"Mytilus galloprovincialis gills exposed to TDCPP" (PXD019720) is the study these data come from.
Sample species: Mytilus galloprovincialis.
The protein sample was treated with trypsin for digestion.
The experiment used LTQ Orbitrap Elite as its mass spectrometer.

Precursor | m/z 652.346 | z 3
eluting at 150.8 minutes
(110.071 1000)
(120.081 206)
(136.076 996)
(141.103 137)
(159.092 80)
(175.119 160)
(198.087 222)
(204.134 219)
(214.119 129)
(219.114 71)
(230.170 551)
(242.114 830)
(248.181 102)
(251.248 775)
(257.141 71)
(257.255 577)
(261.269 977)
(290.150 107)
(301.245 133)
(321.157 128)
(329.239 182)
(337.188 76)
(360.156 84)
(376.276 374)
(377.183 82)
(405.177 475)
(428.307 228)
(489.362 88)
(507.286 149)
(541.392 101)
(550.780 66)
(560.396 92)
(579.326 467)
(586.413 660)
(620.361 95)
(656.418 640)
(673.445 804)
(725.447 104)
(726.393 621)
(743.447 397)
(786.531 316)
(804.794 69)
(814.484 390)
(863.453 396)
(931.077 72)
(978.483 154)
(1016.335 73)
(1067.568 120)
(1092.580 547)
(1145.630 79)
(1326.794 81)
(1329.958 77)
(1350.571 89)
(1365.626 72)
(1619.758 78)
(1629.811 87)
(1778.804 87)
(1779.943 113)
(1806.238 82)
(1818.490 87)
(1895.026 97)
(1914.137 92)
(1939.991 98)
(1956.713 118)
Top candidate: (tmt)-VVIDSAYDHFAAVYR
Probability correct: 99%
Modified residues: a TMT 6/10/11-plex tag on the N-terminus | Matched intensity: 45% | Bonds covered: 11 of 14 | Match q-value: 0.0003 | Order taken from the database: A11-Y14
Peaks accounted for:
  110.071 imm H
  120.081 imm F
  136.076 imm Y
  175.119 y1
  219.114 FA internal
  230.170 whole tag
  290.150 FAA internal
  301.245 a1
  321.157 y2-NH3
  329.239 b1
  428.307 b2
  541.392 b3
  579.326 y5
  656.418 b4
  725.447 b5-H2O
  726.393 y6
  743.447 b5
  814.484 b6
  863.453 y7
  978.483 y8
  1092.580 b8